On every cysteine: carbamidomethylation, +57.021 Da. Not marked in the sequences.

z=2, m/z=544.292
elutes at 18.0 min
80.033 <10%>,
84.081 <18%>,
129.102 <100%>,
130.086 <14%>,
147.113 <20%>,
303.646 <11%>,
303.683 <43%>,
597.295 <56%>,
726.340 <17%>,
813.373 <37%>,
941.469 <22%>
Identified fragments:
147.113 y1+
597.295 b5+
726.340 b6+
813.373 b7+
941.469 b8+
129.102 y1-H2O+
130.086 y1-NH3+
84.081 imm. K-NH3
Interpretation: RIPDDESKK [99%]
Formula: C45H78N14O17
Monoisotopic mass: 1086.5669 Da
Cleavages seen: 4 of 8
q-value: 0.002
Order taken from the database: R1-D5

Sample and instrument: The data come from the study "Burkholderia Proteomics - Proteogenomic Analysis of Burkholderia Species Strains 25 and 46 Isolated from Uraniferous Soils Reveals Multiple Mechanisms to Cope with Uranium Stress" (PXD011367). The sample was sourced from Burkholderia sp. H5.7(2011). Recorded for this sample: strain: SRS-46; genome: SAMN08567954; material: cells; treatment: uranyl nitrate; dose: 1000 µM uranium; time: 1 day; medium: 4 M medium with 0.04% yeast extract. Proteolysis: trypsin. Spectrometer: Q Exactive.